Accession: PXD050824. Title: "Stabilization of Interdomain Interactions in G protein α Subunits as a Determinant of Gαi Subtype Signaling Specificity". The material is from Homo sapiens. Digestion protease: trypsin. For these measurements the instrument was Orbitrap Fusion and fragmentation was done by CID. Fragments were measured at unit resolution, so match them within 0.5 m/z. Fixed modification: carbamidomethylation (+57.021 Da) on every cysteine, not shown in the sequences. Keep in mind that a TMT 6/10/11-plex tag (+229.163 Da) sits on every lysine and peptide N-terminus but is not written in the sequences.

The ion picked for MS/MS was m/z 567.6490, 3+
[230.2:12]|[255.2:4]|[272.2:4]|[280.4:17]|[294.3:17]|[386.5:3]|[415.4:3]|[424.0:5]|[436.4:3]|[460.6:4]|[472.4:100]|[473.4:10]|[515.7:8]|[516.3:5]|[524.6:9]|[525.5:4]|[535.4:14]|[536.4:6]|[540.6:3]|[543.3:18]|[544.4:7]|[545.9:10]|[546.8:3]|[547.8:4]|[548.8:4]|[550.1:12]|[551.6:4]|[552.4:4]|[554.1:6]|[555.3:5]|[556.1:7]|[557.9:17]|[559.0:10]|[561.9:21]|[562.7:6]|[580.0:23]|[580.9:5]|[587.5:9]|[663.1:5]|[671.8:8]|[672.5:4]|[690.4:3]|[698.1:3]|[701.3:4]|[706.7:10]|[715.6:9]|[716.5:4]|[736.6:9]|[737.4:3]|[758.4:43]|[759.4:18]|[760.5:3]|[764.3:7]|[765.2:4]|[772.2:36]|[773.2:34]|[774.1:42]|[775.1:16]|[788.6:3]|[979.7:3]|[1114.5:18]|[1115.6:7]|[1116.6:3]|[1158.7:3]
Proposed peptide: KPSGDSQPSSPR
Confidence in the match: 99%
Theoretical neutral mass: 1699.9259 Da
Matched intensity: 48%
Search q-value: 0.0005
Source protein: Rho GTPase-activating protein 39 (ARHGAP39, Q9C0H5)
Order not fixed by the main ion series: P2-S3, G4-D5, S6-Q7, P8-S9, P11-R12
What each peak is:
[230.2:12] <n/a>|[255.2:4] <y2-NH3+>|[272.2:4] <y2+>|[280.4:17] <n/a>|[294.3:17] <b1++>|[386.5:3] <b3++>|[415.4:3] <n/a>|[424.0:5] <n/a>|[436.4:3] <n/a>|[460.6:4] <n/a>|[472.4:100] <b5++>|[473.4:10] <n/a>|[515.7:8] <n/a>|[516.3:5] <n/a>|[524.6:9] <n/a>|[525.5:4] <n/a>|[535.4:14] <n/a>|[536.4:6] <n/a>|[540.6:3] <n/a>|[543.3:18] <y5+>|[544.4:7] <y5+ isotope>|[545.9:10] <n/a>|[546.8:3] <n/a>|[547.8:4] <n/a>|[548.8:4] <n/a>|[550.1:12] <n/a>|[551.6:4] <n/a>|[552.4:4] <n/a>|[554.1:6] <n/a>|[555.3:5] <n/a>|[556.1:7] <n/a>|[557.9:17] <y11++>|[559.0:10] <n/a>|[561.9:21] <prec-H2O+++>|[562.7:6] <n/a>|[580.0:23] <b7++>|[580.9:5] <n/a>|[587.5:9] <b1+>|[663.1:5] <n/a>|[671.8:8] <b9++>|[672.5:4] <n/a>|[690.4:3] <n/a>|[698.1:3] <n/a>|[701.3:4] <n/a>|[706.7:10] <b10-H2O++>|[715.6:9] <b10++>|[716.5:4] <n/a>|[736.6:9] <n/a>|[737.4:3] <n/a>|[758.4:43] <y7+>|[759.4:18] <y7+ isotope>|[760.5:3] <n/a>|[764.3:7] <n/a>|[765.2:4] <n/a>|[772.2:36] <n/a>|[773.2:34] <n/a>|[774.1:42] <n/a>|[775.1:16] <n/a>|[788.6:3] <n/a>|[979.7:3] <n/a>|[1114.5:18] <y11+>|[1115.6:7] <y11+ isotope>|[1116.6:3] <n/a>|[1158.7:3] <b7+>